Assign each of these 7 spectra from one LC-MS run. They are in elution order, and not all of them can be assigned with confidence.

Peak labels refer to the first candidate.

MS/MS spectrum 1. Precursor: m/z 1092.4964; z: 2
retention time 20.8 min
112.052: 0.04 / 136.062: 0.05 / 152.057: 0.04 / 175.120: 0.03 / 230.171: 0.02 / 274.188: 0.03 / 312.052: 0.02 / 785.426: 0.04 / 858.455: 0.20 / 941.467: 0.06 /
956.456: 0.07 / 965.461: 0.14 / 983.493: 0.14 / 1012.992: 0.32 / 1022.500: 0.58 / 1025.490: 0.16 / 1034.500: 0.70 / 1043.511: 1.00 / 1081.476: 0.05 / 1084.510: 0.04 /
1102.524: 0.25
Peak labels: y1+ +R (175.120), y2+ +V (274.188), y6+ (785.426), y8+ +S[+79.9663]E (1081.476), b5+ (858.455), b7+ +ED (1102.524), y8-H3PO4+ (983.493), b7-H2O+ (1084.510), whole tag (230.171)
First choice: [+229.1629]-EREVDEDS[+79.9663]EPEREVR selected as M+1
Probability: 90%
PTMs: a TMT 6/10/11-plex tag on the N-terminus and phosphorylation on S8; Bonds covered: 5 of 14; Taxon: Homo sapiens; Residues whose order the peaks leave open: E1-D5, E6-D7, S8-E9, P10-E13

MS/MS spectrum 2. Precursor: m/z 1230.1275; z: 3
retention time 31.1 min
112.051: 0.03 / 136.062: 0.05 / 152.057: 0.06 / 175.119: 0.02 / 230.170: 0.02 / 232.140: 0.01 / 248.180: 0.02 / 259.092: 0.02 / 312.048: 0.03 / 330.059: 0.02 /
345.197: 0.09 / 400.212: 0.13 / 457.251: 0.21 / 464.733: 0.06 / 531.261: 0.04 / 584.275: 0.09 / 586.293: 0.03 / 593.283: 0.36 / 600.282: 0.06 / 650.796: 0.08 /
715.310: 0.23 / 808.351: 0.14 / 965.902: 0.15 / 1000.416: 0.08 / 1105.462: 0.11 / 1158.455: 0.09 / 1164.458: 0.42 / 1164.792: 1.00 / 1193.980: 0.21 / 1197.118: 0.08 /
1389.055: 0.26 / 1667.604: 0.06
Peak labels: y1+ +R (175.119), y2+ +G (232.140), y5+ +PGA (457.251), y6+ +E (586.293), y8++ +GR (400.212), y9++ +E (464.733), y11++ +QE (593.283), y12++ +D (650.796), y15++ +GEE (808.351), y18++ +GEE (965.902), b1+ +[+229.1629]-D (345.197), b3+ +GE (531.261), y11-H2O++ (584.275), y19-H3PO4++ (1000.416), y22-H3PO4++ (1193.980), y26-H3PO4++ (1389.055), b4-H3PO4+ (600.282), b9-H3PO4+ (1105.462), internal-EE (259.092), whole tag (230.170)
First choice: [+229.1629]-DGES[+79.9663]DGFADEEES[+79.9663]GEEGEEDQEEGREPGAGR selected as M+1
Probability: 99%
PTMs: a TMT 6/10/11-plex tag on the N-terminus, phosphorylation on S4 and phosphorylation on S13; Bonds covered: 12 of 30; Taxon: Homo sapiens; Residues whose order the peaks leave open: G2-E3, S4-S13, G14-E16, G17-E19, Q21-E22, G24-R25, P27-A29

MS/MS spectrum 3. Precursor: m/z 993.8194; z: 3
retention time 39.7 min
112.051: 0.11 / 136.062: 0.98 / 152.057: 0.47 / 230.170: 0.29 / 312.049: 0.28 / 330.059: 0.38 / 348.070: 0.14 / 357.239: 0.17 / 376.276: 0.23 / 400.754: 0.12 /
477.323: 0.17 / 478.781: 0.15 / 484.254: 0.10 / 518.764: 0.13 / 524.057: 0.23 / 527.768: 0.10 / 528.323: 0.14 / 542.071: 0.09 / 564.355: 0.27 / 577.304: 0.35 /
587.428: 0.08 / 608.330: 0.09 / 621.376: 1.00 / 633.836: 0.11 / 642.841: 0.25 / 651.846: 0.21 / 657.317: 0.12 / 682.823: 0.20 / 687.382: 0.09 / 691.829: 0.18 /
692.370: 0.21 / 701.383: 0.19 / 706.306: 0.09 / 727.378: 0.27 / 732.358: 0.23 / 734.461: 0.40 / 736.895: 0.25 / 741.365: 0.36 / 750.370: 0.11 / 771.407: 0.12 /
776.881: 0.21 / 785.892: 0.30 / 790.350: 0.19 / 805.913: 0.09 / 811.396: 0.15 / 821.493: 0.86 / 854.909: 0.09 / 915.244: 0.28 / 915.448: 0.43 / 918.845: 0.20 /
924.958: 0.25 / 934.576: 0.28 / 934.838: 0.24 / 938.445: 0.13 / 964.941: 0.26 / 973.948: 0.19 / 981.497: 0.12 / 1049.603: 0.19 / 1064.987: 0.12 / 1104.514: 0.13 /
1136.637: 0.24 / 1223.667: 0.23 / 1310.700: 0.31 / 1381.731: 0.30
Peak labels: y1+ +K[+229.1629] (376.276), y2+ +T (477.323), y3+ +S (564.355), y4+ +G (621.376), y5+ +L (734.461), y6+ +S (821.493), y7+ +I (934.576), y8+ +D (1049.603), y9+ +S (1136.637), y10+ +S (1223.667), y11+ +S (1310.700), y12+ +A (1381.731), b1+ +[+229.1629]-K[+229.1629] (587.428), b8++ (706.306), b3-H3PO4++ (357.239), b4-H3PO4++ (400.754), b5-H3PO4++ (484.254), b6-H3PO4++ (527.768), b7-H3PO4++ (577.304), b8-H3PO4++ (657.317), b10-H3PO4++ (750.370), b10-H2O++ (790.350), b11-H3PO4++ (785.892), b15-H3PO4++ (973.948), whole tag (230.170)
First choice: [+229.1629]-K[+229.1629]GS[+79.9663]SS[+79.9663]SVC[+57.0215]SVASSSDISLGSTK[+229.1629] selected as M+1
Probability: 75%
Alternative assignments: [+229.1629]-K[+229.1629]GSS[+79.9663]S[+79.9663]SVC[+57.0215]SVASSSDISLGSTK[+229.1629] selected as M+1, probability 10%; [+229.1629]-K[+229.1629]GS[+79.9663]SSS[+79.9663]VC[+57.0215]SVASSSDISLGSTK[+229.1629] selected as M+1, probability 5%; [+229.1629]-K[+229.1629]GS[+79.9663]S[+79.9663]SSVC[+57.0215]SVASSSDISLGSTK[+229.1629] selected as M+1, probability 5%
Too few site-determining ions to place the modification firmly.
Taxon: Homo sapiens

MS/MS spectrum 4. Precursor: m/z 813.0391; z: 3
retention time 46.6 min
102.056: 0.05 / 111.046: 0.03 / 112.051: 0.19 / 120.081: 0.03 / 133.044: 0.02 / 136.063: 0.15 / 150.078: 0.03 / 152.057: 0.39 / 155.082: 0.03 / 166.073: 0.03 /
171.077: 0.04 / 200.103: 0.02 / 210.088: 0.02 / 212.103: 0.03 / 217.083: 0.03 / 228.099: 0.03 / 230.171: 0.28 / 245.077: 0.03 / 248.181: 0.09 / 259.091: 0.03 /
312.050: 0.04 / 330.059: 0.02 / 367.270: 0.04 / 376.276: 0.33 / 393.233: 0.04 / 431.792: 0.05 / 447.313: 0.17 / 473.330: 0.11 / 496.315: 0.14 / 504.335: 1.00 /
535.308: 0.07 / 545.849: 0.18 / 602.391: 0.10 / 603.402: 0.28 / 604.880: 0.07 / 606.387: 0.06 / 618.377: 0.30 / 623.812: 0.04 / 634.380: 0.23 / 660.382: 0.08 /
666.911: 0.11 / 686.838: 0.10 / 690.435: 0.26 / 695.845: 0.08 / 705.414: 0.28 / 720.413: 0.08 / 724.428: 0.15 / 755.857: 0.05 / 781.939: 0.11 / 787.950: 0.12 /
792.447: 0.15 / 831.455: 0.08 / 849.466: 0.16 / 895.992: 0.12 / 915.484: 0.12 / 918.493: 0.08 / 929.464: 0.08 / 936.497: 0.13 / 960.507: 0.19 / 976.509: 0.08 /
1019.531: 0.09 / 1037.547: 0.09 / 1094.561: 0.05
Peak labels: y1+ +K[+229.1629] (376.276), y2+ +A (447.313), y3+ +G (504.335), y4+ +V (603.402), y5+ +S (690.435), b3+ +[+229.1629]-FTG (535.308), b4+ +V (634.380), b5+ +A (705.414), b6+ +S (792.447), b7+ +G (849.466), b8+ +S (936.497), b9+ +T (1037.547), b10+ +G (1094.561), y8-H3PO4+ (976.509), b7-H2O+ (831.455), b8-H2O+ (918.493), b9-H2O+ (1019.531), imm F (120.081), imm C(cam) (133.044), whole tag (230.171)
First choice: [+229.1629]-FTGVASGSTGS[+79.9663]TGS[+79.9663]C[+57.0215]SVGAK[+229.1629] selected as M+1
Probability: 65%
Alternative assignments: [+229.1629]-FTGVASGSTGST[+79.9663]GS[+79.9663]C[+57.0215]SVGAK[+229.1629] selected as M+1, probability 25%; [+229.1629]-FTGVASGSTGS[+79.9663]T[+79.9663]GSC[+57.0215]SVGAK[+229.1629] selected as M+1, probability 5%
Too few site-determining ions to place the modification firmly.
Taxon: Homo sapiens

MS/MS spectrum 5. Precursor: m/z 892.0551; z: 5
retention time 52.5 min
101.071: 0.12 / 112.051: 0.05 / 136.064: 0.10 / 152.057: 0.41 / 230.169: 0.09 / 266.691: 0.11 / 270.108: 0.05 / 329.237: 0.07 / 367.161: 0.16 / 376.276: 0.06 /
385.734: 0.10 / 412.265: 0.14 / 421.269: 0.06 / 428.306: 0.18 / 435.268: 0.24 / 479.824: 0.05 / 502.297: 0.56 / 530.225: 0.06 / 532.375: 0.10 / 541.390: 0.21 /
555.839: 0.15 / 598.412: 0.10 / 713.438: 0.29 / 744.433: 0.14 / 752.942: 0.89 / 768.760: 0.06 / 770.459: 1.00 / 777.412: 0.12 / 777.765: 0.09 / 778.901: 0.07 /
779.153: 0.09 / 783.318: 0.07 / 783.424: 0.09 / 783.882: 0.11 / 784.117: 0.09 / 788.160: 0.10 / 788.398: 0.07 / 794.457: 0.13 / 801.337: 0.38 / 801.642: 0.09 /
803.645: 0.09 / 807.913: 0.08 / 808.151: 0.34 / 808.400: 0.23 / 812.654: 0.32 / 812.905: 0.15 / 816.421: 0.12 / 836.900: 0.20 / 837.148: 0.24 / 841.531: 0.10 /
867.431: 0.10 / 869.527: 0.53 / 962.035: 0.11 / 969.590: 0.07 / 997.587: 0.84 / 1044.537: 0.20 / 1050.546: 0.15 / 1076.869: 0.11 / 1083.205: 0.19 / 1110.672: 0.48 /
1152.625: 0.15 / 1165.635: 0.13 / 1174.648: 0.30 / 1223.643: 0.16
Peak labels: y1+ +K[+229.1629] (376.276), y2+ +R (532.375), y2++ (266.691), y11++ (752.942), y11+++ (502.297), y20++ (1223.643), b1+ +[+229.1629]-V (329.237), b2+ +V (428.306), b3+ +L (541.390), b4+ +G (598.412), b5+ +D (713.438), b6+ +G (770.459), b7+ +V (869.527), b8+ +Q (997.587), b9+ +L (1110.672), y11-NH3++ (744.433), y12-H3PO4++ (794.457), y15-H3PO4++ (962.035), y20-H3PO4++ (1174.648), a7+ (841.531), a8+ (969.590), internal-PGD (270.108), internal-PPGD (367.161), internal-PPGDY (530.225), imm Q (101.071), whole tag (230.169)
First choice: [+229.1629]-VVLGDGVQLPPGDYSTT[+79.9663]PGGTLFSTT[+79.9663]PGGTRIIYDRK[+229.1629] selected as M+2
Probability: 50%
Alternative assignments: [+229.1629]-VVLGDGVQLPPGDYS[+79.9663]TTPGGTLFSTT[+79.9663]PGGTRIIYDRK[+229.1629] selected as M+2, probability 15%; [+229.1629]-VVLGDGVQLPPGDY[+79.9663]STTPGGTLFSTT[+79.9663]PGGTRIIYDRK[+229.1629] selected as M+2, probability 5%
Too few site-determining ions to place the modification firmly.

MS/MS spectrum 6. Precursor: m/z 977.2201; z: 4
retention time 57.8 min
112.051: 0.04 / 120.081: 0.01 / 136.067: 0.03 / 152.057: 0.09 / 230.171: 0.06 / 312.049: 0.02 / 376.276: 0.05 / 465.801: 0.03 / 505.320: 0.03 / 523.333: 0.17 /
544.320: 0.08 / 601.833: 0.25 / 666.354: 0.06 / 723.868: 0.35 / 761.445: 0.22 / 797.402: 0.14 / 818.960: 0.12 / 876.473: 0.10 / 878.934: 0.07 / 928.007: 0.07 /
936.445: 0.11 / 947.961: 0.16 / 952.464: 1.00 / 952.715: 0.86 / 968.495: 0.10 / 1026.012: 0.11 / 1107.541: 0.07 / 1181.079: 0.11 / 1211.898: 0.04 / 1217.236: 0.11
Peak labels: y1+ +K[+229.1629] (376.276), y2+ +E (505.320), y7++ (523.333), y11++ (761.445), y12++ +D (818.960), y13++ +D (876.473), b5++ (544.320), b6++ +D (601.833), b7++ +E (666.354), b8++ +D (723.868), b9++ +F (797.402), b10++ +Y (878.934), b11++ +D (936.445), y15-H3PO4++ (968.495), y16-H3PO4++ (1026.012), y17-H3PO4++ (1107.541), y18-H3PO4++ (1181.079), precursor-H3PO4++++ (952.464), imm F (120.081), whole tag (230.171), precursor-H3PO4++++ isotope (952.715)
First choice: [+229.1629]-AK[+229.1629]NWEDEDFYDS[+79.9663]DDDTFLDRTGLIEK[+229.1629] selected as M+1
Probability: 99%
PTMs: a TMT 6/10/11-plex tag on the N-terminus, a TMT 6/10/11-plex tag on K2, phosphorylation on S12 and a TMT 6/10/11-plex tag on K26; Bonds covered: 13 of 25; Taxon: Homo sapiens; Residues whose order the peaks leave open: A1-E5, S12-D13, T16-D19, R20-I24

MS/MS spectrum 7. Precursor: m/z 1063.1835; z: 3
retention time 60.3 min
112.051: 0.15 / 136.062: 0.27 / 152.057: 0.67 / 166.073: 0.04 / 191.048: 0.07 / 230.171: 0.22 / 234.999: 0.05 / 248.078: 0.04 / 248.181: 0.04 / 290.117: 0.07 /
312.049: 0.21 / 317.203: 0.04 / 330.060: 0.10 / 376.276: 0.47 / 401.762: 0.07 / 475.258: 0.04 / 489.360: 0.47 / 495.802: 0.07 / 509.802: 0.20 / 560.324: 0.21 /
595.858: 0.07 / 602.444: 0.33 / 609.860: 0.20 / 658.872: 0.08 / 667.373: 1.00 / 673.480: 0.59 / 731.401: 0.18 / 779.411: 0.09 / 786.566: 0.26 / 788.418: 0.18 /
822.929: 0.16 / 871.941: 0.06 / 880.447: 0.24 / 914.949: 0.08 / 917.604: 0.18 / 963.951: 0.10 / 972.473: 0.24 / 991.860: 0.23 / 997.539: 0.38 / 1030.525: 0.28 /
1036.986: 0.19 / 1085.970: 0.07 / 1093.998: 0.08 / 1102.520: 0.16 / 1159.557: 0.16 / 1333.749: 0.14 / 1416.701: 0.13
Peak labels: y1+ +K[+229.1629] (376.276), y2+ +L (489.360), y3+ +I (602.444), y4+ +A (673.480), y5+ +L (786.566), y6+ +M (917.604), b1+ +[+229.1629]-S (317.203), b3++ +K[+229.1629]Q (401.762), b5++ +SE (509.802), b6++ +T (560.324), b7++ +V (609.860), b8+ +D (1333.749), b8++ (667.373), b9++ +Q (731.401), b10++ +N (788.418), b10-H2O++ (779.411), b11-H3PO4++ (822.929), b12-H3PO4++ (880.447), b13-H3PO4++ (963.951), b15-H3PO4++ (1085.970), whole tag (230.171)
First choice: [+229.1629]-SK[+229.1629]QSETVDQNS[+79.9663]DS[+79.9663]DEMLAILK[+229.1629] selected as M+2
Probability: 99%
PTMs: a TMT 6/10/11-plex tag on the N-terminus, a TMT 6/10/11-plex tag on K2, phosphorylation on S11, phosphorylation on S13 and a TMT 6/10/11-plex tag on K21; Bonds covered: 14 of 20; Taxon: Homo sapiens; Residues whose order the peaks leave open: K2-Q3, S4-E5, S11-E15

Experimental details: organism=Homo sapiens. Sample details: strain: NCI-H1155; material: cells; health: lung cancer cell line; dose: 1 µM; time: 3 h; extract: IMAC phosphopeptide enrichment; tmt channels: DMSO vehicle, foretinib, cabozantinib (duplicates each). Proteins were subjected to digestion with trypsin. MS used: Q Exactive.